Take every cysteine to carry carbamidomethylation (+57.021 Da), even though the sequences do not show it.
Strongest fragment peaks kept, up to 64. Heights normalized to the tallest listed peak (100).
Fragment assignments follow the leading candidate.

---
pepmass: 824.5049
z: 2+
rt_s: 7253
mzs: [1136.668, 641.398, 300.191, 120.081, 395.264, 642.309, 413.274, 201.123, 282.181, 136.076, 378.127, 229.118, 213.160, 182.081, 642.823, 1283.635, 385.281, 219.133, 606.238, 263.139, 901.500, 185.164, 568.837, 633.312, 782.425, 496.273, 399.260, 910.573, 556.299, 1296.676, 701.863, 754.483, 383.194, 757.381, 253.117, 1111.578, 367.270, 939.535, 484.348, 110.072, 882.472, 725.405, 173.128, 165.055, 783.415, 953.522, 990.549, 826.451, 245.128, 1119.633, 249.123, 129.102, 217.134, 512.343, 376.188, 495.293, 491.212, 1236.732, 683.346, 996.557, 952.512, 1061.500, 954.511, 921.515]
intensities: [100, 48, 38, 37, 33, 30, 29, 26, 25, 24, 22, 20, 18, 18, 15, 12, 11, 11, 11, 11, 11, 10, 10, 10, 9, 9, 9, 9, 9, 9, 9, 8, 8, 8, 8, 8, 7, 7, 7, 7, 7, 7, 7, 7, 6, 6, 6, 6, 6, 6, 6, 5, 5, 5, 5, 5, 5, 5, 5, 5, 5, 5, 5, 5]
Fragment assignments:
- 641.398: y6
- 754.483: y7 +I
- 910.573: y9 +GV
- 1136.668: y11 +PE
- 568.837: y11^2
- 213.160: b2 +LV
- 300.191: b3 +S
- 413.274: b4 +L
- 512.343: b5 +V
- 129.102: y1-H2O
- 1119.633: y11-NH3
- 282.181: b3-H2O
- 395.264: b4-H2O
- 185.164: a2
- 385.281: a4
- 484.348: a5
- 173.128: internal SL-CO
- 201.123: internal SL
- 383.194: internal VPEG
- 399.260: internal VSLV
- 495.293: internal PVANL
- 496.273: internal PEGVI
Proposed peptide: LVSLVPEGVIPVANLK (confidence 90%)
Molecular formula: C77H134N18O21 | Precursor error: -1.1 ppm | Share of listed intensity explained: 51% | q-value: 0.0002 | Residues whose order the peaks leave open: L1-V2, P6-E7, G8-V9, P11-K16

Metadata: Digestion enzyme: trypsin. Ions fragmented via HCD.